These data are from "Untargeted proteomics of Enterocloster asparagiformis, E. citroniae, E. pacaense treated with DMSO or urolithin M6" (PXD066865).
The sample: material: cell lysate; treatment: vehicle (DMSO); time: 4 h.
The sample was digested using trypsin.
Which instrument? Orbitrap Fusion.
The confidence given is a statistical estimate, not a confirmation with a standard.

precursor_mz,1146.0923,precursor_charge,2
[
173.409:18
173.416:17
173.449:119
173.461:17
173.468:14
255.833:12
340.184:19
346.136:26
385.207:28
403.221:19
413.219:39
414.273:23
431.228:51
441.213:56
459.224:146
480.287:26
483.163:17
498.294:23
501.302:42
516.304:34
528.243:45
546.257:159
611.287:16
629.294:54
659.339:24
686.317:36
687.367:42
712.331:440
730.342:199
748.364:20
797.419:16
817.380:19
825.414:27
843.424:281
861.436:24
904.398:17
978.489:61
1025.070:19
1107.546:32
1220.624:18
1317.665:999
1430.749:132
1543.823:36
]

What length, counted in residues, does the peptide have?
Length: 21 residues.

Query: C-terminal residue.
Lysine (K).

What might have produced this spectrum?
#1 [-17.0265]-QFSISTTLIPLEYQGESGPIK - 99%

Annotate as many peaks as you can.
internal PLE 340.184, b3 346.136, internal ISTT 403.221, y4 414.273, a4 431.228, b4-H2O 441.213, b4 459.224, y5 501.302, b5-H2O 528.243, b5 546.257, b6-H2O 629.294, y12²⁺ 659.339, y7 687.367, b7-H2O 730.342, b7 748.364, y8-H2O 797.419, b8-H2O 843.424, b8 861.436, y9 978.489, y10 1107.546, y11 1220.624, y12 1317.665, y13 1430.749, y14 1543.823

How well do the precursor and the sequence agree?
Compared with the calculated m/z (1146.0939), the error amounts to -1.4 ppm.